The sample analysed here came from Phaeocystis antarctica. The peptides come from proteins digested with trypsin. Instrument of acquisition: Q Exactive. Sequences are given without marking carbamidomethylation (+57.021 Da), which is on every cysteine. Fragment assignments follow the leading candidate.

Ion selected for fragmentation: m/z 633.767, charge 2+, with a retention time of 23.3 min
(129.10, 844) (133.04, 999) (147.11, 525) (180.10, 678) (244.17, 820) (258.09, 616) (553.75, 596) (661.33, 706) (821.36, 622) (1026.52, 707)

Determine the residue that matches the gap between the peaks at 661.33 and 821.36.
The two peaks differ by 160.03; this matches cysteine (C) with carbamidomethylation, residue mass 160.03.

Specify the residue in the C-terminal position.
K, that is, lysine.

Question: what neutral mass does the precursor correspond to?
1265.519 Da, the result of (m/z minus 1.00728) times 2.

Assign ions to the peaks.
129.10: y1-H2O, 133.04: a1, 147.11: y1, 244.17: y2, 258.09: b2, 553.75: y10 2+, 661.33: y6, 821.36: y7

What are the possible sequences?
#1 CPTSCGLCSPK, probability 99%

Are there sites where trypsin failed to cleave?
No.

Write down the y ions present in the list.
y1, y2, y6, y7 and y10.

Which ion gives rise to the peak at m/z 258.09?
m/z 258.09 is due to b2, that is, the first 2 residues (CP), charge 1+.